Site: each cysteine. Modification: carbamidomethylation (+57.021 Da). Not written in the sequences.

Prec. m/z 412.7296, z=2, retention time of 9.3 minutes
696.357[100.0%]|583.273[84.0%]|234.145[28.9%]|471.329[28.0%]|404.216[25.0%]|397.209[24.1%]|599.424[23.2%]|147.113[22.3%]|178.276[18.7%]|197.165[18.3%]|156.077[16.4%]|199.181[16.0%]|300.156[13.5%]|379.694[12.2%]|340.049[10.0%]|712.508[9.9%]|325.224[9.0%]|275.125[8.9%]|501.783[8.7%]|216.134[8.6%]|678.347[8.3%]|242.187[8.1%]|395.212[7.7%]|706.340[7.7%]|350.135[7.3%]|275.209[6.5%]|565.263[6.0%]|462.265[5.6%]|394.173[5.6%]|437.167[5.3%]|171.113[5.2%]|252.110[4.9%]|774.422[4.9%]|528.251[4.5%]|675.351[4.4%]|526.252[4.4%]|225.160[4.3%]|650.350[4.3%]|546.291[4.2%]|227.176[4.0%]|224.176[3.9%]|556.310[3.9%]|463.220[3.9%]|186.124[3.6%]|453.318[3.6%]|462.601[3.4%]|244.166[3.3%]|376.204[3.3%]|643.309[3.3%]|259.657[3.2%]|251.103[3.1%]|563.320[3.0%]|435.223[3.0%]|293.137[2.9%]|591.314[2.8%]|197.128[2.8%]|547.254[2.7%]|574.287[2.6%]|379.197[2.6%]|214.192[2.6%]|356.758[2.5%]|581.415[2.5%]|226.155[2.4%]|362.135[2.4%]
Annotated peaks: y(1) at 147.113; internal-LG at 171.113; a(2) at 214.192; y(2)-H2O at 216.134; b(2)-H2O at 224.176; b(2)-NH3 at 225.160; y(2) at 234.145; b(2) at 242.187; internal-YS at 251.103; internal-LGE at 300.156; internal-GEY at 350.135; y(3)-H2O at 379.197; y(3) at 397.209; prec-NH3++ at 404.216; internal-GEYS at 437.167; internal-LGEY at 463.220; y(4) at 526.252; a(5) at 563.320; y(5)-H2O at 565.263; b(5)-NH3 at 574.287; y(5) at 583.273; b(5) at 591.314; a(6) at 650.350; b(6) at 678.347; y(6) at 696.357
Proposed peptides: {"KLGEYSK": "99%"}
Molecular formula: C37H61N9O12; Monoisotopic mass: 823.4440 Da; Precursor mass error: +0.8 ppm; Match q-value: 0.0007

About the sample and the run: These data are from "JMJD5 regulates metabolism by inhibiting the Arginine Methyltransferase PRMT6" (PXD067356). Species in the dataset: Homo sapiens and Mus musculus. Recorded for this sample: genotype: JMJD5 wild type. The enzyme used for digestion was trypsin. Instrument and fragmentation method: Orbitrap Fusion Lumos, HCD.